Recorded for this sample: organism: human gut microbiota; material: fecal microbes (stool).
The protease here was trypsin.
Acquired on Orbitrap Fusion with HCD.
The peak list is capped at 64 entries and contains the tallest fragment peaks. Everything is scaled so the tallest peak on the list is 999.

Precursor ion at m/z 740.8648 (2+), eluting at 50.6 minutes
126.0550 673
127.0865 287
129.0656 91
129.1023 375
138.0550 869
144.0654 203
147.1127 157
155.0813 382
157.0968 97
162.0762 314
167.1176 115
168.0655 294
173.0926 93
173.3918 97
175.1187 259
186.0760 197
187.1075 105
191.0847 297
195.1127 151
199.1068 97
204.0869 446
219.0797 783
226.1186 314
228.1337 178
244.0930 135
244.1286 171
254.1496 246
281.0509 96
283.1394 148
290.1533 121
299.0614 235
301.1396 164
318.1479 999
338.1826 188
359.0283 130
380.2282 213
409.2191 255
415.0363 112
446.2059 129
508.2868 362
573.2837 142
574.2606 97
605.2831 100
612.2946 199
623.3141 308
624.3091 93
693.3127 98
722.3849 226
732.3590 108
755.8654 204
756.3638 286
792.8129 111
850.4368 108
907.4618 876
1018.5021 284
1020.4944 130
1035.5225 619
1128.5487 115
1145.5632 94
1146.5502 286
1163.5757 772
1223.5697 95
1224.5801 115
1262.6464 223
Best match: M[+15.9949]AVQQGQVDVAYR
Probability correct: 0.99
Mods: oxidation on M1
Chemical formula: C62H101N19O21S
Matched intensity: 51%
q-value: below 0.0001
Measured neutral mass: 1479.715 Da
Order not fixed by the main ion series: M1-A2
Ions assigned: b2-CH4SO = 155.0813, y1 = 175.1187, a2 = 191.0847, b2 = 219.0797, internal-VQ = 228.1337, b3-CH4SO = 254.1496, a3 = 290.1533, b3 = 318.1479, y2 = 338.1826, y3 = 409.2191, b4 = 446.2059, y4 = 508.2868, y10-H2O++ = 573.2837, b5 = 574.2606, y5 = 623.3141, y6 = 722.3849, y7 = 850.4368, y8 = 907.4618, y9-NH3 = 1018.5021, y9 = 1035.5225, y10-H2O = 1145.5632, y10-NH3 = 1146.5502, y10 = 1163.5757, y11 = 1262.6464